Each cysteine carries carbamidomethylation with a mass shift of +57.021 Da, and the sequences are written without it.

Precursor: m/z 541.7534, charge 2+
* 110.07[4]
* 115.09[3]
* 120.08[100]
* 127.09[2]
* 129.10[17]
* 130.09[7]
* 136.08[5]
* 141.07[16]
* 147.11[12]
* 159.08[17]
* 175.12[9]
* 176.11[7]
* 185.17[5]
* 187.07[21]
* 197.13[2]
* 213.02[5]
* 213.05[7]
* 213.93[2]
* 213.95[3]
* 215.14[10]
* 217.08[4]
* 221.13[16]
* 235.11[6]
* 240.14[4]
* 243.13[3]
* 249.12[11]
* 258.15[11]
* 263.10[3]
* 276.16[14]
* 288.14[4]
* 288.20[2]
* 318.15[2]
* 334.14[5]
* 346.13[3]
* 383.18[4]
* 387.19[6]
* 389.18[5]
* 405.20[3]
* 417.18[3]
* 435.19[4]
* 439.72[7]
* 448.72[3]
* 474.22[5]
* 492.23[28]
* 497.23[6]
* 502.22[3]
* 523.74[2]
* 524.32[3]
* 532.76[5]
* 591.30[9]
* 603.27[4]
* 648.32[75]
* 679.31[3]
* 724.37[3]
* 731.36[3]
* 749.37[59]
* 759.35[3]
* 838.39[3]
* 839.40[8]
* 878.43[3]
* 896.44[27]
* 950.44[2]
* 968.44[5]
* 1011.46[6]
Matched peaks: 147.11 (y1); 276.16 (y2); 405.20 (y3); 492.23 (y4); 591.30 (y5); 648.32 (y6); 749.37 (y7); 896.44 (y8); 448.72 (y8++); 1011.46 (y9); 187.07 (b2); 334.14 (b3); 435.19 (b4); 129.10 (y1-H2O); 130.09 (y1-NH3); 258.15 (y2-H2O); 387.19 (y3-H2O); 474.22 (y4-H2O); 731.36 (y7-H2O); 878.43 (y8-H2O); 439.72 (y8-H2O++); 497.23 (y9-H2O++); 417.18 (b4-H2O); 159.08 (a2); 217.08 (SE internal); 221.13 (FT-CO internal); 235.11 (DF-CO internal); 249.12 (FT internal); 263.10 (DF internal); 120.08 (imm(F))
Putative peptide: ADFTGVSEEK
Est. probability: 99%
PTMs: none
Calculated monoisotopic mass: 1081.4928 Da
Bond coverage: 9 of 9
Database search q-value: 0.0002
Neutral mass: 1081.492 Da
Order taken from the database: none

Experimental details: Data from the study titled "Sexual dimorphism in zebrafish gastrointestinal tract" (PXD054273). The sample was sourced from Danio rerio. Recorded for this sample: material: gastrointestinal tract. Protease used: trypsin. These are HCD spectra acquired on Q Exactive HF.